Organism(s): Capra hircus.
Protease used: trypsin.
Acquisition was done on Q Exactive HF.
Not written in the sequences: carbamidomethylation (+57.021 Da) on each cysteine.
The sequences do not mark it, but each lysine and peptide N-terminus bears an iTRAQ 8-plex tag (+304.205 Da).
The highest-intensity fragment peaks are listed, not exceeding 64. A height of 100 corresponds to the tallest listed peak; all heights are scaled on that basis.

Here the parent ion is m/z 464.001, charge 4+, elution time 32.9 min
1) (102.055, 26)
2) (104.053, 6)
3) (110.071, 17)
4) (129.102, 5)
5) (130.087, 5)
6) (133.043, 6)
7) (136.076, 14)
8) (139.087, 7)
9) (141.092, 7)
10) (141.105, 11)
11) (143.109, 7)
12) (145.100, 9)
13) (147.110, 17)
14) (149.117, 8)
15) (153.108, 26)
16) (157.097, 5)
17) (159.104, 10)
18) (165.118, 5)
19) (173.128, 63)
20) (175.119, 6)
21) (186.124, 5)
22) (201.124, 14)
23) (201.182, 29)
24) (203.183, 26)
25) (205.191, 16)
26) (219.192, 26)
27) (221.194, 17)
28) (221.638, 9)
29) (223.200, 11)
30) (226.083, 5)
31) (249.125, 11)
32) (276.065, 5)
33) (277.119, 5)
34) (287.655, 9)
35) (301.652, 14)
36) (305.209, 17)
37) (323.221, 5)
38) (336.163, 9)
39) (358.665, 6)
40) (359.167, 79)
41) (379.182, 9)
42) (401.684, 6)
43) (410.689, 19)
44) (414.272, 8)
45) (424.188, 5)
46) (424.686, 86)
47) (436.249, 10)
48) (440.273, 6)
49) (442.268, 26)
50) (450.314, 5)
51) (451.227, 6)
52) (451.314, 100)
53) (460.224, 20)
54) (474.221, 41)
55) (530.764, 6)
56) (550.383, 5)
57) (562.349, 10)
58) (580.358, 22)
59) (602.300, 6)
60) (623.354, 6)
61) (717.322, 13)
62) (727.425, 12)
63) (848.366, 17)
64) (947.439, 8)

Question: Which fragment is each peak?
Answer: 451.314 y1 +K | 550.383 y2 +V | 442.268 b1 +H | 221.638 b1²⁺ | 602.300 b2 +C | 301.652 b2²⁺ | 717.322 b3 +N[Deamidated] | 359.167 b3²⁺ | 848.366 b4 +M | 424.686 b4²⁺ | 947.439 b5 +V | 474.221 b5²⁺ | 530.764 b6²⁺ +L | 414.272 a1 | 276.065 int(CN[Deamidated]) | 102.055 imm E | 104.053 imm M | 110.071 imm H | 133.043 imm C(cam) | 305.209 whole tag

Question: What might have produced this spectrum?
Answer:
1) HCN[Deamidated]MVLENVK	0.99